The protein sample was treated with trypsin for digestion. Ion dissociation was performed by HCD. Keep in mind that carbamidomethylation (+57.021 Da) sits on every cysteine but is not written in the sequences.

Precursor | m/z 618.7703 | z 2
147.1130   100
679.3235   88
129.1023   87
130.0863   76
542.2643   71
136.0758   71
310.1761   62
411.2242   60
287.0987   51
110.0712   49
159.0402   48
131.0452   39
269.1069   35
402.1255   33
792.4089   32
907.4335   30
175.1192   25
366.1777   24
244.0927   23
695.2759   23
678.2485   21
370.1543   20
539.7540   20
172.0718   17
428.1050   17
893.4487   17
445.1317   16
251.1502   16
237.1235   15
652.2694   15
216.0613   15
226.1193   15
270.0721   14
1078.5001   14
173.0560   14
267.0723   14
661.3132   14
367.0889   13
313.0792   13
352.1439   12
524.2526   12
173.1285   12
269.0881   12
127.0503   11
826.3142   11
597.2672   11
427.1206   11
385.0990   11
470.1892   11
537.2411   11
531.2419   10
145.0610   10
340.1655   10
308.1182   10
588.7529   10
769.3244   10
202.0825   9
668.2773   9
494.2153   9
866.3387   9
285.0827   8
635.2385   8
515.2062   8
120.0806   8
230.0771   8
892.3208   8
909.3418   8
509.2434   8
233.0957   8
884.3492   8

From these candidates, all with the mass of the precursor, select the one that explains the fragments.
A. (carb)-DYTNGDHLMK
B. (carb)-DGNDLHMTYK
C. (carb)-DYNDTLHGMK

B = (carb)-DGNDLHMTYK. The matched b and y ions number 4 for A, 15 for B and 4 for C.

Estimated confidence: 99%
Identified fragments:
ion	m/z
y1	147.1130
y2	310.1761
y3	411.2242
y4	542.2643
y5	679.3235
y5++	340.1655
y6	792.4089
y7	907.4335
y9	1078.5001
y9++	539.7540
b1	159.0402
b2	216.0613
b4	445.1317
b6	695.2759
b7	826.3142
y1-H2O	129.1023
y1-NH3	130.0863
y4-H2O	524.2526
y5-H2O	661.3132
y9-NH3++	531.2419
b3-NH3	313.0792
b4-H2O	427.1206
b4-NH3	428.1050
b6-NH3	678.2485
a1	131.0452
internal GN	172.0718
internal ND-CO	202.0825
internal ND	230.0771
internal MT	233.0957
internal LH	251.1502
internal HM	269.1069
internal GND	287.0987
internal HMT-H2O	352.1439
internal DLH	366.1777
internal HMT	370.1543
H immonium	110.0712
Y immonium	136.0758